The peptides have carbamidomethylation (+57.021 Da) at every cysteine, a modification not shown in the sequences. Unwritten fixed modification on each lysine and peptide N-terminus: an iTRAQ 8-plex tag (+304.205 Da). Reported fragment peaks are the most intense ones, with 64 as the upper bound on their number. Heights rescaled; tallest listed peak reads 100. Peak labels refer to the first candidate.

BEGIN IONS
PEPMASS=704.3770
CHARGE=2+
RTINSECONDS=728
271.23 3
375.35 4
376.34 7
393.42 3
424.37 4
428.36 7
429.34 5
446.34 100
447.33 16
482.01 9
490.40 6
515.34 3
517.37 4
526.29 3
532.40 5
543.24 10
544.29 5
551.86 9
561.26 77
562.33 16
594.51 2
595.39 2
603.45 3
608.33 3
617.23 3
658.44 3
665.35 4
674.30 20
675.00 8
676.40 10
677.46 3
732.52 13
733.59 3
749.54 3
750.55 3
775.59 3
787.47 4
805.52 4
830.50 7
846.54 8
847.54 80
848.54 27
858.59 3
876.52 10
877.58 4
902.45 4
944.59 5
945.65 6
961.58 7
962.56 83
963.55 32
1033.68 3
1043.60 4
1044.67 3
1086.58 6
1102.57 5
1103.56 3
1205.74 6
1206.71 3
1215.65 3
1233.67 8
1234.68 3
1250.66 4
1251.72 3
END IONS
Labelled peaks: {"375.35": "y3 +SLR", "446.34": "y4 +A", "561.26": "y5 +D", "676.40": "y6 +D", "805.52": "y7 +E", "876.52": "y8 +A", "376.34": "b1 +A", "532.40": "b2 +R", "603.45": "b3 +A", "732.52": "b4 +E", "847.54": "b5 +D", "962.56": "b6 +D", "482.01": "b6 2+", "1033.68": "b7 +A", "1233.67": "b9 +SL", "271.23": "y2-NH3", "428.36": "y4-H2O", "658.44": "y6-H2O", "787.47": "y7-H2O", "515.34": "b2-NH3", "830.50": "b5-NH3", "944.59": "b6-H2O", "1102.57": "b8-H2O", "551.86": "b8-H2O 2+", "1215.65": "b9-H2O", "1205.74": "a9", "447.33": "y4 isotope", "562.33": "y5 isotope", "677.46": "y6 isotope", "733.59": "b4 isotope", "848.54": "b5 isotope", "877.58": "y8 isotope", "963.55": "b6 isotope", "1234.68": "b9 isotope"}
Putative IDs:
1. ARAEDDASLR | confident
Molecular formula: C50[13C]7H98N19[15N]O21 | Neutral mass: 1406.739 Da | Order not fixed by the main ion series: S8-L9

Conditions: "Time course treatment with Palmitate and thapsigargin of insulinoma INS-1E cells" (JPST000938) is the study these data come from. The sample was prepared from Rattus rattus. The sample: material: INS-1E insulinoma cells; strain: INS-1E. Enzyme used for proteolysis: trypsin. Acquisition details: instrument LTQ Orbitrap Velos, fragmentation CID. Low-resolution MS/MS; allow 0.5 m/z on fragment masses.